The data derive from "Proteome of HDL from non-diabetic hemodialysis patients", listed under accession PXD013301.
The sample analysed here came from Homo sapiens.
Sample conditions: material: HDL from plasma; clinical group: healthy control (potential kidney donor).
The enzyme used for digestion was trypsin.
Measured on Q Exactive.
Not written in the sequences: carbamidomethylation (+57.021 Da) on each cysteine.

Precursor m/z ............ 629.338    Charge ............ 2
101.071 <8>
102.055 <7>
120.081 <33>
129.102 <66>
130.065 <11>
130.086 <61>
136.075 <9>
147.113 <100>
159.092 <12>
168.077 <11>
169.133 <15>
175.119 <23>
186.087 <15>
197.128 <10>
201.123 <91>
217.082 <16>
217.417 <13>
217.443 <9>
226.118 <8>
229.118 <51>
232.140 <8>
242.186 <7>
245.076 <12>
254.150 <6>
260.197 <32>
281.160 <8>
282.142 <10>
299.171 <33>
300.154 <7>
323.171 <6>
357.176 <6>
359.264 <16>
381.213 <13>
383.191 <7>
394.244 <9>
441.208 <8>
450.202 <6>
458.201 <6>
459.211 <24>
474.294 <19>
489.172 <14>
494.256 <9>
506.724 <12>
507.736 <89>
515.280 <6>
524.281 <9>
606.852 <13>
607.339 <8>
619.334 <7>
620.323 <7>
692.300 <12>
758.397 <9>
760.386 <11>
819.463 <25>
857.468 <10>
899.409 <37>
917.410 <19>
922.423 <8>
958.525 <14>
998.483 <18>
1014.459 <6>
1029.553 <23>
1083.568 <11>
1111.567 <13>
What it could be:
#1 DLATVYVDVLK plus a sodium ion in place of a proton (+21.982 Da), site not determined | 90%
Fragment matches:
- 147.113: y1
- 201.123: a2
- 129.102: y1-H2O
- 130.086: y1-NH3
- 229.118: b2
- 899.409: b8
- 260.197: y2
- 1029.553: y9
- 998.483: b9
- 359.264: y3
- 958.525: y8
- 1111.567: b10
- 1083.568: a10
- 282.142: b3-H2O
- 857.468: y7
- 758.397: y6
- 136.075: Y immonium
- 300.154: b3
- 620.323: precursor-H2O(2+)
- 383.191: b4-H2O
- 242.186: y2-H2O
- 515.280: y9(2+)